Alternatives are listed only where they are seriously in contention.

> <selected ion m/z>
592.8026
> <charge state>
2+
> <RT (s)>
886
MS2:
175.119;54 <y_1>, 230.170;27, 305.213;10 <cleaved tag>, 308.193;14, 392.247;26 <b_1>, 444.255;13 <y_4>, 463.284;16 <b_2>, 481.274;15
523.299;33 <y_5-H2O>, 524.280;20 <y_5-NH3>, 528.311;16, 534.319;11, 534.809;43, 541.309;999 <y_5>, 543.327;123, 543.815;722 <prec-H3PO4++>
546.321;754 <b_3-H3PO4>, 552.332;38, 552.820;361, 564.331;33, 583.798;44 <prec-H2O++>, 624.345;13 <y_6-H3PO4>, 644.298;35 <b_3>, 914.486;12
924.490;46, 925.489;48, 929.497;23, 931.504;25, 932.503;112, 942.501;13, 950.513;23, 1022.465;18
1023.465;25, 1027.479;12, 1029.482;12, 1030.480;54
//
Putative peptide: [TMTpro]-SAT[Phospho]PPATR
Posterior probability: 99%
Mods: a TMTpro tag on the N-terminus and phosphorylation on T3; Precursor mass error: -1.4 ppm; From protein: Serine/arginine repetitive matrix protein 2 (Srrm2, Q8BTI8); Position in protein: 2042-2049; Precursor neutral mass: 1183.591 Da; Order not shown by the fragments: P5-T7

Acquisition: The sample derives from Mus musculus. Sample details: extract: streptavidin-enriched biotinylated proteins. Proteolysis: trypsin. MS2 fragmentation method: HCD.